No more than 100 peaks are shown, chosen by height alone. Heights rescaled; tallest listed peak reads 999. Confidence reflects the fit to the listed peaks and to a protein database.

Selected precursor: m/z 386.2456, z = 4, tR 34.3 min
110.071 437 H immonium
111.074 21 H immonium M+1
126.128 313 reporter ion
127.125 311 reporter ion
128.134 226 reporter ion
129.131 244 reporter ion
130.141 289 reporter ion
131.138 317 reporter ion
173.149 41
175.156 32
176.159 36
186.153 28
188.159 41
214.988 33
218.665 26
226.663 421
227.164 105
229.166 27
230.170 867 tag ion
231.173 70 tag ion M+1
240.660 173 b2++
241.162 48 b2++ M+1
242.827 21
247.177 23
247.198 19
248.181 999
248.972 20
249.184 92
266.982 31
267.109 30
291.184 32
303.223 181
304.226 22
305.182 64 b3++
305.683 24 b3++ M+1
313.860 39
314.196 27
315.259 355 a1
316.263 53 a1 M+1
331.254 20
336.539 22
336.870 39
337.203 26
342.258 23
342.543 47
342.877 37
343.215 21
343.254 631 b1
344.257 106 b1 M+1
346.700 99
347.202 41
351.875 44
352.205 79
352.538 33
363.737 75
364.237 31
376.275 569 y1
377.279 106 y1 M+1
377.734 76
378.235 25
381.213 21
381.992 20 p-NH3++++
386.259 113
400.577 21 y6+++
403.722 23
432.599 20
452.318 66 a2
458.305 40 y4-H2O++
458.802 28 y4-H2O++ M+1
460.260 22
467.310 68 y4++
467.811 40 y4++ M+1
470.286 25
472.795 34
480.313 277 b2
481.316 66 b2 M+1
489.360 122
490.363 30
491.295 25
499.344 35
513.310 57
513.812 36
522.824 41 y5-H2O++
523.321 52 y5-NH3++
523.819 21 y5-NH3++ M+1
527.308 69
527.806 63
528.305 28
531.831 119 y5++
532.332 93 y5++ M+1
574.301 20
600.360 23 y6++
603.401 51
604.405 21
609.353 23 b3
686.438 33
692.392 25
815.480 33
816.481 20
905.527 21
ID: [+229.1629]-LHEAEK[+229.1629]K[+229.1629] 80%

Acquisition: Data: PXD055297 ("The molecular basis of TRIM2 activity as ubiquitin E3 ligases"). Species listed for the study: Homo sapiens and Mus musculus. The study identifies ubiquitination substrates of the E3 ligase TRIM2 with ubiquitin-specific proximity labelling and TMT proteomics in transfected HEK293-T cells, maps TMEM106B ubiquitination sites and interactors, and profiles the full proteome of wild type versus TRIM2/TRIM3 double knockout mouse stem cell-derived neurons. Sample conditions: method: TMT isobaric labelling, high pH reversed-phase fractionation, nanoLC-MS/MS DDA; fraction: fraction 7. The sample was digested using trypsin. How were the ions fragmented? By HCD.